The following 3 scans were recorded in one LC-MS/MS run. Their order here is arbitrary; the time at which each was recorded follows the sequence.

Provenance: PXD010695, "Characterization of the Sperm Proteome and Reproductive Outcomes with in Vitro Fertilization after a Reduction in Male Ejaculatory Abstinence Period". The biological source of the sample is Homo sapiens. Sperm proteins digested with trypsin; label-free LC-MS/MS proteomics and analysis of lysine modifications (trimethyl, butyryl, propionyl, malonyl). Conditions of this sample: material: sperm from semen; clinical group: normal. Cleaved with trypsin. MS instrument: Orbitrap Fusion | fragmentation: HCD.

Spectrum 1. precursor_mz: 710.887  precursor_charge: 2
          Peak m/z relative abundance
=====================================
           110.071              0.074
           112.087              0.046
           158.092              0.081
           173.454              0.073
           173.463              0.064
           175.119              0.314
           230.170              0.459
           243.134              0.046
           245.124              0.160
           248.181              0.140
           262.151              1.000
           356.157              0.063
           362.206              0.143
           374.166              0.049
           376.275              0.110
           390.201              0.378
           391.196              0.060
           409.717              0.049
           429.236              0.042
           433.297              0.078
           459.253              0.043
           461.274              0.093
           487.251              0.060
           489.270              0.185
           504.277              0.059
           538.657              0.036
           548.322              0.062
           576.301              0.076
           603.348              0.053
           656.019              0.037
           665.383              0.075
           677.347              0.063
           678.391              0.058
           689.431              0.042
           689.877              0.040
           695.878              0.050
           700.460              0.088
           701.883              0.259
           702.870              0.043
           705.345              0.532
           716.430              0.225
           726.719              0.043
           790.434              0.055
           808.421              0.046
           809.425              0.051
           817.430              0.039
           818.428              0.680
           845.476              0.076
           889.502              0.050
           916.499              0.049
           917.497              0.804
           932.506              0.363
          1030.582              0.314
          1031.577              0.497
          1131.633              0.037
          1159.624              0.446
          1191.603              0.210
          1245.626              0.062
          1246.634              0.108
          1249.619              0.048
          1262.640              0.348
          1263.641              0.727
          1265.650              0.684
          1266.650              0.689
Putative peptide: [TMT6plex]-C[Carbamidomethyl]VSELVIESR
Confidence in the match: 0.99
Next best: none
Assignments:
175.12 → y1
262.15 → y2
391.20 → y3
504.28 → y4
603.35 → y5
716.43 → y6
845.48 → y7
932.51 → y8
1031.58 → y9
390.20 → b1
489.27 → b2
576.30 → b3
705.35 → b4
818.43 → b5
917.50 → b6
1030.58 → b7
1159.62 → b8
158.09 → y1-NH3
245.12 → y2-NH3
374.17 → y3-NH3
487.25 → y4-NH3
362.21 → a1
461.27 → a2
677.35 → a4
790.43 → a5
889.50 → a6
1131.63 → a8
701.88 → prec-H2O^2+
243.13 → int(EL)
429.24 → int(VSEL)
112.09 → imm. R-NH3
230.17 → intact tag
RT: 23.5 min

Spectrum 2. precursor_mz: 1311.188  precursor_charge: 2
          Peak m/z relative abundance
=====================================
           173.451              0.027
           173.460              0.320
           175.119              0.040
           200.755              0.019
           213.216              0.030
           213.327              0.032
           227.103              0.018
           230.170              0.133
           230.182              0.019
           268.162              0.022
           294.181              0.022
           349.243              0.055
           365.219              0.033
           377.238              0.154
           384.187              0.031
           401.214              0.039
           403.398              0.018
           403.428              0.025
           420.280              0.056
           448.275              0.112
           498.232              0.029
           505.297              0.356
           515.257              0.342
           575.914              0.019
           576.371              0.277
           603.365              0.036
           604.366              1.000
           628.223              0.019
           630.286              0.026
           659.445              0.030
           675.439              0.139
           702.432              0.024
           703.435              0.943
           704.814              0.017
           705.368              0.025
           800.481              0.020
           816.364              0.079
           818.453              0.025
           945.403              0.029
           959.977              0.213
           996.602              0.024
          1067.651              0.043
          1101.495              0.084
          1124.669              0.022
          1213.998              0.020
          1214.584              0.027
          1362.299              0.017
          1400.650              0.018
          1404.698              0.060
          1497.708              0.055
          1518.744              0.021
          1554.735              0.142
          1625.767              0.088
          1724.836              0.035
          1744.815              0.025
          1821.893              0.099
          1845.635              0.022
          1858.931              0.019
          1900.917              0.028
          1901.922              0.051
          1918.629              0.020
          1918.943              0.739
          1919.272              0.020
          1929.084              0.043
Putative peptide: [TMT6plex]-FAGVVPPVAGPWLGVEWDNPER
Confidence in the match: 0.99
Next best: none
Assignments:
175.12 → y1
401.21 → y3
515.26 → y4
630.29 → y5
816.36 → y6
945.40 → y7
1101.50 → y9
1214.58 → y10
1400.65 → y11
1497.71 → y12
1554.74 → y13
1625.77 → y14
1724.84 → y15
1821.89 → y16
1918.94 → y17
959.98 → y17^2+
377.24 → b1
448.28 → b2
505.30 → b3
604.37 → b4
703.44 → b5
800.48 → b6
996.60 → b8
1067.65 → b9
1124.67 → b10
384.19 → y3-NH3
498.23 → y4-NH3
1900.92 → y17-H2O
1901.92 → y17-NH3
349.24 → a1
420.28 → a2
576.37 → a4
675.44 → a5
227.10 → int(PE)
294.18 → int(VPP)
365.22 → int(PPVA)
230.17 → intact tag
RT: 36.0 min

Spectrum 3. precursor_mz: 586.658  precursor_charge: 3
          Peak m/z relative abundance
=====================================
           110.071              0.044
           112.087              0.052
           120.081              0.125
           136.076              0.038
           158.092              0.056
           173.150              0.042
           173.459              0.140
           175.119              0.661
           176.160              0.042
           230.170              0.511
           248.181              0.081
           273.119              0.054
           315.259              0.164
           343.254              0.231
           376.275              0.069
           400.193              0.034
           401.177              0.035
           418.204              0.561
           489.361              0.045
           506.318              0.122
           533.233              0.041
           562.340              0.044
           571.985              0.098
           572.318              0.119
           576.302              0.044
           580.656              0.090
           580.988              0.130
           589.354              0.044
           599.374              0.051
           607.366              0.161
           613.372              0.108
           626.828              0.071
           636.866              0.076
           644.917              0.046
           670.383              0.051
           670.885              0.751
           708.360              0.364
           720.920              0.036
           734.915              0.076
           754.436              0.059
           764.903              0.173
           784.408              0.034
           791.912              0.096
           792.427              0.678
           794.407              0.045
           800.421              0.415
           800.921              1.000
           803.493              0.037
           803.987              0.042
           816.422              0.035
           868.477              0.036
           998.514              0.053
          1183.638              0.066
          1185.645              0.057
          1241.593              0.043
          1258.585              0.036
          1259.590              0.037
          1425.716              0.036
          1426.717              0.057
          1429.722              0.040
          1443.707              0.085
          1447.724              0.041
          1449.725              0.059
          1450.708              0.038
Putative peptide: [TMT6plex]-IYTFNK[TMT6plex]DQDR
Confidence in the match: 0.99
Next best: none
Assignments:
175.12 → y1
418.20 → y3
533.23 → y4
576.30 → y7^2+
626.83 → y8^2+
708.36 → y9^2+
343.25 → b1
506.32 → b2
607.37 → b3
754.44 → b4
868.48 → b5
613.37 → b6^2+
670.89 → b7^2+
734.92 → b8^2+
792.43 → b9^2+
158.09 → y1-NH3
273.12 → y2-NH3
400.19 → y3-H2O
401.18 → y3-NH3
589.35 → b3-H2O
315.26 → a1
580.66 → prec-H2O^3+
580.99 → prec-NH3^3+
112.09 → imm. R-NH3
120.08 → imm. F
136.08 → imm. Y
230.17 → intact tag
RT: 20.5 min